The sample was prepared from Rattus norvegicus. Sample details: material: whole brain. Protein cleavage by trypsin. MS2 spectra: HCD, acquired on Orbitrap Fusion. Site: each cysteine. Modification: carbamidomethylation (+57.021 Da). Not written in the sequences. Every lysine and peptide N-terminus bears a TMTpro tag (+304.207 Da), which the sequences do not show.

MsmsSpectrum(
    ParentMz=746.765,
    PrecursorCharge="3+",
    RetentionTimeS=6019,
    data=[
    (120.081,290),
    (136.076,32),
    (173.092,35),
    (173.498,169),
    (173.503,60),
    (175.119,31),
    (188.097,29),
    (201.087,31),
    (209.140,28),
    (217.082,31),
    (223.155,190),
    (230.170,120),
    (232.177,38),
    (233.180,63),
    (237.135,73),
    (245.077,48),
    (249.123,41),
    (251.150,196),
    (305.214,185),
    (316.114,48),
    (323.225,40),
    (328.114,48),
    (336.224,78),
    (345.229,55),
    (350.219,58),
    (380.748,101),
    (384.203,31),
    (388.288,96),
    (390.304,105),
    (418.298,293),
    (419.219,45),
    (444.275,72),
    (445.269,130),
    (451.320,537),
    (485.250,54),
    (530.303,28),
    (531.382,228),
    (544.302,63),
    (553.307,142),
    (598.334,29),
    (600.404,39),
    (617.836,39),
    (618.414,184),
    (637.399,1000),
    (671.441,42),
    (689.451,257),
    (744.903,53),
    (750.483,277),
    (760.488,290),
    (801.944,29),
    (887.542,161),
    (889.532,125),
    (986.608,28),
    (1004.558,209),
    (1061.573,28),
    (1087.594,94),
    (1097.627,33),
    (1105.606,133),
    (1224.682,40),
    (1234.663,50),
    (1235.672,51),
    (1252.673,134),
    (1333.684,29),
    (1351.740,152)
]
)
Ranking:
1) LLSAAEDTFVHIWK (secure)
Modified residues: only the fixed ones | Calculated mass: 2237.2705 Da | Bonds covered: 13 of 13 | Measured neutral mass: 2237.273 Da
Peak assignments:
| m/z | ion |
|---|---|
| 637.399 | y2 |
| 451.320 | y1 |
| 418.298 | b1 |
| 760.488 | b5 |
| 120.081 | imm F |
| 750.483 | y3 |
| 689.451 | b4 |
| 531.382 | b2 |
| 1004.558 | b7 |
| 251.150 | internal HI |
| 223.155 | internal HI-CO |
| 305.214 | tag ion |
| 618.414 | b3 |
| 887.542 | y4 |
| 1351.740 | b10 |
| 1252.673 | b9 |
| 1105.606 | b8 |
| 889.532 | b6 |
| 390.304 | a1 |
| 1087.594 | b8-H2O |
| 237.135 | internal VH |
| 444.275 | y4++ |
| 350.219 | internal VHI |
| 485.250 | internal TFVH |
| 744.903 | b11++ |
| 1235.672 | b9-H2O 13C |
| 1234.663 | b9-H2O |
| 245.077 | internal ED |
| 316.114 | internal AED |
| 671.441 | b4-H2O |
| 249.123 | internal TF |
| 1224.682 | a9 |
| 600.404 | b3-H2O |
| 173.092 | internal AE-CO |
| 217.082 | internal DT |
| 384.203 | internal FVH |
| 201.087 | internal AE |
| 986.608 | y5 |
| 209.140 | internal VH-CO |